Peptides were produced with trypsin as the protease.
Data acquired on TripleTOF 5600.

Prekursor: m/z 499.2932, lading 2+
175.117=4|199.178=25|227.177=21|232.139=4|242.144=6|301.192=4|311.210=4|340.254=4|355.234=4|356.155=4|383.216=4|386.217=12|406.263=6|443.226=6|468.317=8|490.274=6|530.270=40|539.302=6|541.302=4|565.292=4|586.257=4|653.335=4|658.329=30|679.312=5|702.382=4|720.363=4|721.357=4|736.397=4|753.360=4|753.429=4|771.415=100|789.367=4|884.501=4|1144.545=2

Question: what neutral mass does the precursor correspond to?
996.572 Da, which is the difference m/z − 1.00728 multiplied by 2.

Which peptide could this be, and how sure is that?
IILQSPNGR [high, 99%]

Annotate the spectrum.
175.117 is y1, 199.178 is a2, 227.177 is b2, 232.139 is y2, 340.254 is b3, 355.234 is internal ILQ, 356.155 is internal SPNG, 468.317 is b4, 530.270 is y5, 658.329 is y6, 771.415 is y7, 884.501 is y8

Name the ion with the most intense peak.
m/z 771.415 is labelled y7, which refers to the last 7 residues (LQSPNGR), charge 1+.